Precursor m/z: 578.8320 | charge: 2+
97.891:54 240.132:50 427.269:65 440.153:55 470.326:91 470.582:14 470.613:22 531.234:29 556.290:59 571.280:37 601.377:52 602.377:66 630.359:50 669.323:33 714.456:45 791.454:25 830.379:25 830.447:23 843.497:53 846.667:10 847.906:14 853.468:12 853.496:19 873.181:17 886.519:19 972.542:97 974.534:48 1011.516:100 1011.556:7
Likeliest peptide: ALEELMPLLK
Match confidence: 99%
Mods: none
Formula: C53H93N11O15S
Calculated mass: 1155.6573 Da
Error: -6.8 ppm
Cleavages seen: 5 of 9
Protein: Serine/threonine kinase-like domain-containing protein STKLD1 (Stkld1, Q80YS9)
Measured neutral mass: 1155.649 Da
Residues whose order the peaks leave open: A1-L2, P7-K10
Annotated peaks: 470.326 -> y4 | 601.377 -> y5 | 714.456 -> y6 | 843.497 -> y7 | 972.542 -> y8 | 556.290 -> b5 | 669.323 -> b6-18

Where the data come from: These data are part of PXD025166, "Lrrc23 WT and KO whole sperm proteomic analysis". Sample organism: Mus musculus. Conditions of this sample: material: sperm; genotype: wild type; extract: urea lysate, trypsin digest. Proteolytic enzyme: trypsin. MS used: timsTOF Pro.